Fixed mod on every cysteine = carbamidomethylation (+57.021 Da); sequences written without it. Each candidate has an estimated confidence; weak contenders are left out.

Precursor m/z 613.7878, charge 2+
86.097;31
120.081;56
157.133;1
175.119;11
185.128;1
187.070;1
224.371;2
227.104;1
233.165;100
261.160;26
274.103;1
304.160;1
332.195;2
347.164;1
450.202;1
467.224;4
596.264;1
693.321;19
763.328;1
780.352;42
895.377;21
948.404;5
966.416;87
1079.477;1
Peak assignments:
m/z 175.119: y1
m/z 304.160: y2
m/z 467.224: y3
m/z 596.264: y4
m/z 693.321: y5
m/z 347.164: y5²⁺
m/z 780.352: y6
m/z 895.377: y7
m/z 966.416: y8
m/z 261.160: b2
m/z 332.195: b3
m/z 450.202: y3-NH3
m/z 763.328: y6-NH3
m/z 948.404: y8-H2O
m/z 233.165: a2
m/z 157.133: internal-IA-CO
m/z 185.128: internal-IA
m/z 187.070: internal-AD
m/z 227.104: internal-PE
m/z 274.103: internal-ADS
m/z 86.097: L/I immonium
m/z 120.081: F immonium
Proposed sequence: FIADSPEYER (0.99)
Error: -0.4 ppm
Bonds covered: 8 of 9
Species: Verticillium dahliae

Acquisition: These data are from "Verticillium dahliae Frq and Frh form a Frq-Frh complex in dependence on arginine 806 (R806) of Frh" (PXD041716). Sample source (organism): Verticillium dahliae JR2. Sample details: strain: JR2; material: mycelium; medium: simulated xylem medium; time: 2 days; extract: GFP pull-down eluate. The digesting enzyme was trypsin. The mass spectrometer used for acquisition was Q Exactive HF. Fragment peaks have been charge-reduced to 1+ wherever their charge could be determined.